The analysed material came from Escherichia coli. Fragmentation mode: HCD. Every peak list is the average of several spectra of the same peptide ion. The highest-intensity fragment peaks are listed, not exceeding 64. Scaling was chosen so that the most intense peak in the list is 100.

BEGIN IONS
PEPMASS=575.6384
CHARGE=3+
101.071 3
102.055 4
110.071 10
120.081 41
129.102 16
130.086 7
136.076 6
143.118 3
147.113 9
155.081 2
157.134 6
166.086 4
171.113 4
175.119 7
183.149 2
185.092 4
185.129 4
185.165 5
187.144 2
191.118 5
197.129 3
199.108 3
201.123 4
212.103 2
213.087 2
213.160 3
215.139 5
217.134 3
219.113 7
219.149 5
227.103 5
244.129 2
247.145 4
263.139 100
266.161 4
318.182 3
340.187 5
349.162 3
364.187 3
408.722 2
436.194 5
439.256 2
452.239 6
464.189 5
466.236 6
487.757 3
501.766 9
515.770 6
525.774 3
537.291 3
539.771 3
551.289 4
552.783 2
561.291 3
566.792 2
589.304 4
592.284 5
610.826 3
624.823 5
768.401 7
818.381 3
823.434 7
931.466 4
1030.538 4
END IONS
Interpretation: DPNHKPELVFALTPF, 99%
Calculated mass: 1723.8934 Da
Protein's organism: Escherichia coli
Residues the ladder does not order: N3-H4, P6-E7
Fragment ions: y1 166.086 | y2 263.139 | y3 364.187 | y14³⁺ 537.291 | b2 213.087 | b4 464.189 | b5 592.284 | b7 818.381 | b8 931.466 | b8²⁺ 466.236 | b9 1030.538 | b9²⁺ 515.770 | b10²⁺ 589.304 | b11²⁺ 624.823 | a2 185.092 | a4 436.194 | int. AL-CO 157.134 | int. TP-CO 171.113 | int. AL 185.129 | int. LV-CO 185.165 | int. LT-CO 187.144 | int. FA-CO 191.118 | int. LT-H2O 197.129 | int. TP 199.108 | int. PN 212.103 | int. LV 213.160 | int. LT 215.139 | int. FA 219.113 | int. VF-CO 219.149 | int. PE 227.103 | int. VF 247.145 | int. HK 266.161 | int. VFA 318.182 | int. PEL 340.187 | int. PNH 349.162 | int. PELV 439.256 | imm(E) 102.055 | imm(H) 110.071 | imm(F) 120.081